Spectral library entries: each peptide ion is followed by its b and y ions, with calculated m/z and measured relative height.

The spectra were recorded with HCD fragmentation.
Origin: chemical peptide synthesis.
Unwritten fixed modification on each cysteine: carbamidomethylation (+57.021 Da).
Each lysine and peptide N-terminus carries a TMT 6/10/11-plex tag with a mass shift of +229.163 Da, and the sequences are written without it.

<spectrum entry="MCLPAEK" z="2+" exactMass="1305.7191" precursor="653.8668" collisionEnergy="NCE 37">
<mz>337.208 361.211 376.276 505.318 521.241 576.355 634.325 673.408 731.378 786.492 802.415 931.458 946.523</mz>
<intensity>1 33 61 19 70 10 51 100 2 12 6 9 15</intensity>
<ion>"y4^2" "b1" "y1" "y2" "b2" "y3" "b3" "y4" "b4" "y5" "b5" "b6" "y6"</ion>
</spectrum>

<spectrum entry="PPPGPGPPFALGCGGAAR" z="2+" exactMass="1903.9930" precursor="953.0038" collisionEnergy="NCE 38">
<mz>175.119 246.156 317.193 327.223 374.215 424.276 431.236 521.328 578.350 587.295 591.267 648.288 664.332 692.843 732.424 741.370 761.372 789.896 832.409 979.478 1073.598 1076.531 1144.635 1173.583 1230.605 1257.719 1314.741 1327.658 1384.679 1481.732 1578.785 1730.889</mz>
<intensity>63 4 5 74 8 17 20 7 75 21 9 27 14 6 56 22 12 80 19 4 12 14 15 34 13 9 4 39 33 67 100 10</intensity>
<ion>"y1" "y2" "y3" "b1" "y4" "b2" "y5" "b3" "b4" "y12^2" "y6" "y7" "y14^2" "y15^2" "b6" "y16^2" "y8" "y17^2" "y9" "y10" "b9" "y11" "b10" "y12" "y13" "b11" "b12" "y14" "y15" "y16" "y17" "b17"</ion>
</spectrum>

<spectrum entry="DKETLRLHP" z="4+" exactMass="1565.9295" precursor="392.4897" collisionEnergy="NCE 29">
<mz>116.071 345.197 351.731 368.727 401.248 416.252 438.943 466.776 484.629 523.318 635.399 657.911</mz>
<intensity>34 1 2 1 19 5 7 3 100 2 2 3</intensity>
<ion>"y1" "b1" "b2^2" "y6^2" "b6^3" "b3^2" "b7^3" "b4^2" "b8^3" "b5^2" "y5" "b7^2"</ion>
</spectrum>

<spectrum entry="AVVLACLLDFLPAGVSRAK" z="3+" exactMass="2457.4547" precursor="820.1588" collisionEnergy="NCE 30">
<mz>301.207 302.211 345.727 376.276 400.276 423.772 447.313 499.344 507.816 564.359 612.428 637.893 683.465 690.446 695.406 751.948 789.514 808.490 843.496 846.536 888.506 917.573 924.024 956.580 980.566 1006.582 1014.626 1030.100 1042.100 1069.664 1079.635 1127.710 1184.691 1274.778 1331.760 1389.805 1444.844 1502.889</mz>
<intensity>14 2 2 5 19 3 3 22 45 8 24 78 28 3 9 9 3 5 28 6 23 5 25 15 27 3 100 26 2 7 15 10 46 8 11 9 11 4</intensity>
<ion>"b1" "y3^2" "y4^2" "y1" "b2" "y6^2" "y2" "b3" "y8^2" "y9^2" "b4" "y10^2" "b5" "y4" "y11^2" "y12^2" "y5" "y13^2" "b6" "y6" "y14^2" "y7" "y15^2" "b7" "y16^2" "b17^2" "y8" "y17^2" "b18^2" "b8" "y18^2" "y9" "b9" "y10" "b10" "y11" "b11" "y12"</ion>
</spectrum>

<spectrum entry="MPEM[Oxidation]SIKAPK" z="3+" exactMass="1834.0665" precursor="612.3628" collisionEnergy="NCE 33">
<mz>361.211 376.276 451.315 458.263 473.328 507.857 544.366 551.373 587.306 624.891 646.361 681.880 689.412 730.406 737.939 821.373 901.624</mz>
<intensity>100 8 19 1 42 22 17 13 11 8 12 11 2 1 54 1 3</intensity>
<ion>"b1" "y1" "y4^2" "b2" "y2" "y5^2" "y3" "y6^2" "b3" "y7^2" "b7^2" "b8^2" "y8^2" "b9^2" "y9^2" "b5" "y4"</ion>
</spectrum>